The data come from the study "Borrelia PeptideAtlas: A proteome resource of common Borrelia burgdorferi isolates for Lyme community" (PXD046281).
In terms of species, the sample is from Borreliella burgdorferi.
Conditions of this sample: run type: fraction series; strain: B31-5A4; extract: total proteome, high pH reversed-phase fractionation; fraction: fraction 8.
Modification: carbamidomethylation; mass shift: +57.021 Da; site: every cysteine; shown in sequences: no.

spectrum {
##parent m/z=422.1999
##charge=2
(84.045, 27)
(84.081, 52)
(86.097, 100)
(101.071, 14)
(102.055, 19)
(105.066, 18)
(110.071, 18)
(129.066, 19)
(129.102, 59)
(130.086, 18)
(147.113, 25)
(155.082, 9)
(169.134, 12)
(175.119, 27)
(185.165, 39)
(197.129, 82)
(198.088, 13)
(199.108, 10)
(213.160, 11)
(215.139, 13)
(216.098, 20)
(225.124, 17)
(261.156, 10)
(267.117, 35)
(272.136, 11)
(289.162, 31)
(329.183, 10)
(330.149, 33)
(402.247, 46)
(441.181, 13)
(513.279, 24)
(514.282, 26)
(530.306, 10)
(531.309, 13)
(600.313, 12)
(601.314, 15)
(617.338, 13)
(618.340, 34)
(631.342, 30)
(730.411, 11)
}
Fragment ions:
ion	m/z
y1	175.12
y3	289.16
y4	402.25
y5	530.31
y6	617.34
y3-NH3	272.14
y5-NH3	513.28
y6-NH3	600.31
a1	84.05
internal SQI	329.18
L/I immonium	86.10
Q immonium	101.07
E immonium	102.06
Best match: (-18.01)-EN(+0.98)SQIGGR, probability 98%
Mods: cyclisation to pyroglutamate on the N-terminus and deamidation on N2; Formula: C33H54N12O14; Precursor mass error: -3.5 ppm; Intensity explained: 34%; Neutral mass: 842.385 Da; Residues whose order the peaks leave open: E1-N2